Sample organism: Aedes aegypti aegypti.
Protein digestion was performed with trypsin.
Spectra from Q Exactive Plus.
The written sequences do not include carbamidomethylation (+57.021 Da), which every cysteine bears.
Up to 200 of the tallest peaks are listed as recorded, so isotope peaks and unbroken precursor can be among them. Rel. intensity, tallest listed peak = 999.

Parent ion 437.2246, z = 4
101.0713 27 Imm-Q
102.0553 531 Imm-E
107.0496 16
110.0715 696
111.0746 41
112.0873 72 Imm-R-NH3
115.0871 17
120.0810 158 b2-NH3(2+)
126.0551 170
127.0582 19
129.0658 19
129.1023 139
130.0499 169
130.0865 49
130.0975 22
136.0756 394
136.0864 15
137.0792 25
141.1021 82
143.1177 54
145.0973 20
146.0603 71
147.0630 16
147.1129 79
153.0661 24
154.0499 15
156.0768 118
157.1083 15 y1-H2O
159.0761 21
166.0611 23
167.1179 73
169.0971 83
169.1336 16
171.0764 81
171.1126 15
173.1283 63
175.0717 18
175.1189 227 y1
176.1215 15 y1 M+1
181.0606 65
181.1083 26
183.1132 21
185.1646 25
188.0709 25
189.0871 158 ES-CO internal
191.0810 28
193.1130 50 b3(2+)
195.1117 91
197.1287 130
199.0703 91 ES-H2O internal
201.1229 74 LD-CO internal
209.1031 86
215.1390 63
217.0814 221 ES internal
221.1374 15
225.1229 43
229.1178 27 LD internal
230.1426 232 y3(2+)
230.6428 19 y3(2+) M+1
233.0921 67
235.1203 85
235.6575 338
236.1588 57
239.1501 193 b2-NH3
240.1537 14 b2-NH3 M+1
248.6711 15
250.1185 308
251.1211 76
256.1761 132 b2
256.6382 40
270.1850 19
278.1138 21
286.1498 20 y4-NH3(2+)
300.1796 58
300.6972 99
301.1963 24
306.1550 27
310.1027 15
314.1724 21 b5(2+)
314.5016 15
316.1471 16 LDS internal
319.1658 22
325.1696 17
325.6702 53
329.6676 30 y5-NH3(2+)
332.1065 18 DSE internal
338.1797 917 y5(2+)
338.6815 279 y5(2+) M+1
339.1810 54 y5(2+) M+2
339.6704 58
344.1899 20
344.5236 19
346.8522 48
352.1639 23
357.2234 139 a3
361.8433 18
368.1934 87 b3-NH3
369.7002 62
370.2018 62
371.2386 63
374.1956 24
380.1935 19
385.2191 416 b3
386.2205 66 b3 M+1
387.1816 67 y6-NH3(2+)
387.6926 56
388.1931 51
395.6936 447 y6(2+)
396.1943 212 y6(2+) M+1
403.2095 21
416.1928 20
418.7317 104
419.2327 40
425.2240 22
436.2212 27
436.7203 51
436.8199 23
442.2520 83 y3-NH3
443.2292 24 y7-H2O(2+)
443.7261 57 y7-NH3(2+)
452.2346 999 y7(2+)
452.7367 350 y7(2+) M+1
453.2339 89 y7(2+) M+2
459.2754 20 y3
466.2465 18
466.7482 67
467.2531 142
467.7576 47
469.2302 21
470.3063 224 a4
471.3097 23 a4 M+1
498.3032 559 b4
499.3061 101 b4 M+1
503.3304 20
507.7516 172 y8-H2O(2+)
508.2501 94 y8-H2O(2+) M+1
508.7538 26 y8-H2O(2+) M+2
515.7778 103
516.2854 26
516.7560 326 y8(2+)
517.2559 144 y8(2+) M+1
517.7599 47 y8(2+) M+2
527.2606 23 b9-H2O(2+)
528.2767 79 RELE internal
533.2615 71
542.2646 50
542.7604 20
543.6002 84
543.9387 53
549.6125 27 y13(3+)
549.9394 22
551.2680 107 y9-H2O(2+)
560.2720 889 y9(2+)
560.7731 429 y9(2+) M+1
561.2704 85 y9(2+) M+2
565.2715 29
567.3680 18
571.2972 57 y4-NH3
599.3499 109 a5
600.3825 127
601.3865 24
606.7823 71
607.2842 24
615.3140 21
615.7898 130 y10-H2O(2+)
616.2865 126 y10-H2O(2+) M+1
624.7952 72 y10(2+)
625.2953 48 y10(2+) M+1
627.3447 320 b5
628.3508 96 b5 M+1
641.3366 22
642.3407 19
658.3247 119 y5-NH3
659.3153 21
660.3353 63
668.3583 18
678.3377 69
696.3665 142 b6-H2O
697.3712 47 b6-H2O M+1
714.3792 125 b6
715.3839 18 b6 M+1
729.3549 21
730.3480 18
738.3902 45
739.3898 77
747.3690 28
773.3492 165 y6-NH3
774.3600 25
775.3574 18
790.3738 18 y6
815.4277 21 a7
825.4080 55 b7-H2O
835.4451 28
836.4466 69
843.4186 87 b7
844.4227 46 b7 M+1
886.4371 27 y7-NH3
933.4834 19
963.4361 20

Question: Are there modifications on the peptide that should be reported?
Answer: No, none to report.

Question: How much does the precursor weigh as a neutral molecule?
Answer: A neutral mass of 1744.869 Da follows from (m/z − 1.00728) × 4.

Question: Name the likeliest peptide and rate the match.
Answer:
- VRELESELDSEQRR (0.99)

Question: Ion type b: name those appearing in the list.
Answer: b2, b3, b4, b5, b6 and b7.

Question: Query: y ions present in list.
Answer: y1, y3, y5, y6, y7, y8, y9, y10 and y13.

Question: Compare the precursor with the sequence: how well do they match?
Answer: The expected m/z is 437.2249, making the error -0.6 ppm.

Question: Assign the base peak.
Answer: m/z: 452.2346 | Ion: y7(2+) | Description: the last 7 residues (LDSEQRR), charge 2+